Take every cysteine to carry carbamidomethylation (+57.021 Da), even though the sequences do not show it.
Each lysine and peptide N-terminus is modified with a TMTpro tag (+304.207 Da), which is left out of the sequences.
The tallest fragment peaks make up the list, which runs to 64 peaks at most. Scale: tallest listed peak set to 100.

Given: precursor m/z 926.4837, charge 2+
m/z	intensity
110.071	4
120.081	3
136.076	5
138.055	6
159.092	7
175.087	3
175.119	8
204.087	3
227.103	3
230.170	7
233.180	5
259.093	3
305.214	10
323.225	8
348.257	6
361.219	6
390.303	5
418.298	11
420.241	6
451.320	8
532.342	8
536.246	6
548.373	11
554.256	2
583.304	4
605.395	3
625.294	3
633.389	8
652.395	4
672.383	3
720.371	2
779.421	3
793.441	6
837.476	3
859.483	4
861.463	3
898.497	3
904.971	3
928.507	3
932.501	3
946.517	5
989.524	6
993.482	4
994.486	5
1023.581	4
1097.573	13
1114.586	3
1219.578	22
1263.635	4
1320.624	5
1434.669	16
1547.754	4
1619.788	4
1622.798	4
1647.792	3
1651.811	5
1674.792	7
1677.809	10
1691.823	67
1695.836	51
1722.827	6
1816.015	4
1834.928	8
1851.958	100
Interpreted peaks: y(1) +R at 175.119, y(3) +SV at 361.219, y(6) +MVE at 720.371, y(8) +SW at 993.482, y(10) +PE at 1219.578, y(11) +T at 1320.624, y(12) +N at 1434.669, b(1) +L at 418.298, b(2) +N at 532.342, b(3) +T at 633.389, b(5) +PE at 859.483, b(6) +S at 946.517, b(8) +WM at 1263.635, b(6)-H2O at 928.507, b(7)-H2O at 1114.586, a(1) at 390.303, a(3) at 605.395, prec at 1851.958, imm. W at 159.092, tag ion at 305.214, y(8) M+1 at 994.486
Suggested sequence: LNTPESWMVESVR
Chance of being right: 99%
Chemical formula: C75[13C]7H131N19[15N]2O25S; Monoisotopic mass: 1850.9521 Da; Backbone bonds with an ion: 9 of 12; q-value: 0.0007; Specificity: one end was not made by the enzyme

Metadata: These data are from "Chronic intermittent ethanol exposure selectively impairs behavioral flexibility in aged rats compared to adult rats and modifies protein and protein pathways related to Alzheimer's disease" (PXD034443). Derived from Rattus norvegicus. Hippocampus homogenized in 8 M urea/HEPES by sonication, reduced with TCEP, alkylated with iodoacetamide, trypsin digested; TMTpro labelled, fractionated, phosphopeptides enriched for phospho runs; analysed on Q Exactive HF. Conditions of this sample: material: hippocampus; time: aged (70 weeks old at start); tmt mix: ethanol gavage and water gavage rats; fraction: 2. Digestion was done with trypsin. The instrument used was Q Exactive HF.